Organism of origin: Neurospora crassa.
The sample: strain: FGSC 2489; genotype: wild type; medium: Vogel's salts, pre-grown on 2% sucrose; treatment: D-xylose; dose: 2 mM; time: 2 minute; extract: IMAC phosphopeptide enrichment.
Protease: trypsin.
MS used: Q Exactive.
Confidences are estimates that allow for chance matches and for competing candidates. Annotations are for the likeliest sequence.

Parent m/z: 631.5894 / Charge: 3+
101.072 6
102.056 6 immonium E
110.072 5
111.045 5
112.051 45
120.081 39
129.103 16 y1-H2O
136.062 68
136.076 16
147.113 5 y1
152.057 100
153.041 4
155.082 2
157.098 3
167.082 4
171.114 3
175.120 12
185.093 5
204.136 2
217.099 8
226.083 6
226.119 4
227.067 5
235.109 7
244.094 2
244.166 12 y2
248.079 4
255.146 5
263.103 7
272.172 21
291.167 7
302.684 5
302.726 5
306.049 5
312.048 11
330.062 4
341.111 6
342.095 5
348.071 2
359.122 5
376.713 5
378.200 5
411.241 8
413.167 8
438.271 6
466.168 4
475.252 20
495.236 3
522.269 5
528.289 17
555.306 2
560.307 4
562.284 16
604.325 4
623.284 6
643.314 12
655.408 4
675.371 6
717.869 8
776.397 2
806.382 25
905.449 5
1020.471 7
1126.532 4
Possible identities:
* VKEIT(ph)S(ph)EDEEEEAPK (prob. 0.45)
Precursor neutral mass: 1891.746 Da